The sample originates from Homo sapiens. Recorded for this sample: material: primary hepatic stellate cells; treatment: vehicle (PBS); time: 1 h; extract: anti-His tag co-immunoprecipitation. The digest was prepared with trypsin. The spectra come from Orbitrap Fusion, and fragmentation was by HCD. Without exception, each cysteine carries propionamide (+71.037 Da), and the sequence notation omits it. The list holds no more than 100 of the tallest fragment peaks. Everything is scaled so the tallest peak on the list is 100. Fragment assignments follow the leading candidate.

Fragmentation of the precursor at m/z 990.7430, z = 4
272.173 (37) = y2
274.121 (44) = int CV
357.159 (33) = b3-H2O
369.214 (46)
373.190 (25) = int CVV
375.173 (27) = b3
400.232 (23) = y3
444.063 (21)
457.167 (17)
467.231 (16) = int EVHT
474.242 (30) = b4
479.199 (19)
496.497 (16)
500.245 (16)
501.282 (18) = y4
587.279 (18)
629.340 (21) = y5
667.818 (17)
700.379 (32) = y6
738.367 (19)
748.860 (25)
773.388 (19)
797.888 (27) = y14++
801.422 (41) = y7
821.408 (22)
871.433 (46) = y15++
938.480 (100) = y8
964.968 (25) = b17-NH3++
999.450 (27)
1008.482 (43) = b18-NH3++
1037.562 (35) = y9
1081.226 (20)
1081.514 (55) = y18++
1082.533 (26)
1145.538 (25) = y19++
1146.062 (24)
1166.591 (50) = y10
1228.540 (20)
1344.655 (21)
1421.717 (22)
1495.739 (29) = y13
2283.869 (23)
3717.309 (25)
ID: VTCVVVDISKDDPEVQFSWFVDDVEVHTAQTQPR
Assignment confidence: 90%
Mods: only the fixed ones; Monoisotopic mass: 3958.9047 Da; Explained intensity: 63%; Bond coverage: 16 of 33; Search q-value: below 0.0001; Measured neutral mass: 3958.943 Da